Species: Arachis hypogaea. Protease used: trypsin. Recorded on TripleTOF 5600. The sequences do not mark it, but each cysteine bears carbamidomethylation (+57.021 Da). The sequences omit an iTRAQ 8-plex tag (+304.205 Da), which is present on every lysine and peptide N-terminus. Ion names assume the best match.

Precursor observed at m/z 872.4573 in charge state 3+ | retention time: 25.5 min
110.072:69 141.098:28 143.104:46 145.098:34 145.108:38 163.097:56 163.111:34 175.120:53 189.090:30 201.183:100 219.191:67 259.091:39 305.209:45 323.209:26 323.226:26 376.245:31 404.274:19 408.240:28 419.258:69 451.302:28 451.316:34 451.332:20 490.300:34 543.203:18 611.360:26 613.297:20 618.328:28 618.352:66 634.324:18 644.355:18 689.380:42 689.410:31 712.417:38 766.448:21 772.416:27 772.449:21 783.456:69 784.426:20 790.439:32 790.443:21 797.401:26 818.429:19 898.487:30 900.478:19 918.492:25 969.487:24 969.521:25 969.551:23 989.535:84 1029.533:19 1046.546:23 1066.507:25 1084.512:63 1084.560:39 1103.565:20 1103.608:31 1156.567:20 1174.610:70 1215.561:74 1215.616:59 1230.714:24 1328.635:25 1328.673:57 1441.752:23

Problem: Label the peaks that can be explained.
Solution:
ion	m/z
imm(H)	110.07
y1+	175.12
int TS	189.09
y3-NH3+	408.24
b1+	419.26
b2+	490.30
y5+	611.36
b3+	618.35
b4+	689.38
y6+	712.42
b5-H2O+	772.42
y7+	783.46
b5+	790.44
y8+	898.49
b6-H2O+	900.48
b6+	918.49
y9+	969.52
b7+	989.54
b8-NH3+	1029.53
b8+	1046.55
y10-H2O+	1066.51
b9+	1103.57
b10+	1174.61
y11+	1215.56
y12+	1328.67
y13+	1441.75

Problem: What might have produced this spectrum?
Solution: NAQATQAGGAIIMDADATSVLHR
Est. probability: 0.99

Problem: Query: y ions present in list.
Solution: y1, y5, y6, y7, y8, y9, y11, y12 and y13.

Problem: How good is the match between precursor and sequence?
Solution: The error is +2.3 ppm, given a calculated m/z of 872.4553.

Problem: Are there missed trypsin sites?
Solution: Zero missed sites.